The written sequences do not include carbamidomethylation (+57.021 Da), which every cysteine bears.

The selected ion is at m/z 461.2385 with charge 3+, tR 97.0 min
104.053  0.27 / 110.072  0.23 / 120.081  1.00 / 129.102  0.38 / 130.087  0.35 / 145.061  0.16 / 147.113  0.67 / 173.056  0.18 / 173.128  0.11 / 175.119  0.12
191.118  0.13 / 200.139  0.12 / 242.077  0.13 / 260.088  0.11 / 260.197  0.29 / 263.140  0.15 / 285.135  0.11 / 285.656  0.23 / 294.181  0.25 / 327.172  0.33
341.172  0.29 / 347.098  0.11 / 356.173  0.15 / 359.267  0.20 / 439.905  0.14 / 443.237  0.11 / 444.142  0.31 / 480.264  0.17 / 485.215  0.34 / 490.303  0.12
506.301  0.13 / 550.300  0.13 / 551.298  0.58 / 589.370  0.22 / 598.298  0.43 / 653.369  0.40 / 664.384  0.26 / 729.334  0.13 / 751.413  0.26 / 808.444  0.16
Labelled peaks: 147.113 y1 +K, 260.197 y2 +L, 359.267 y3 +V, 506.301 y4 +M[+15.9949], 653.369 y5 +F, 356.173 b3 +AFH, 485.215 b4 +E, 598.298 b5 +L, 729.334 b6 +M, 129.102 y1-H2O, 130.087 y1-NH3, 589.370 y5-CH4SO, 191.118 a2, 439.905 precursor-CH4SO+++, 285.135 int(FH), 104.053 imm M, 110.072 imm H, 120.081 imm F
Putative IDs:
- AFHELMFM[+15.9949]VLK (very strong, 99%)
Modified residues: oxidation on M8
Calculated mass: 1380.6934 Da
Precursor error: +0.2 ppm
Share of listed intensity explained: 56%
Backbone bonds with an ion: 8 of 10
Protein match: Nucleolar complex protein 2 (NOC2, P39744)
Protein's organism: Saccharomyces cerevisiae
Order not fixed by the main ion series: A1-H3

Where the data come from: The sample was taken from Saccharomyces cerevisiae. Digestion of the proteins employed trypsin. Precursors were fragmented using HCD; instrument: Q Exactive.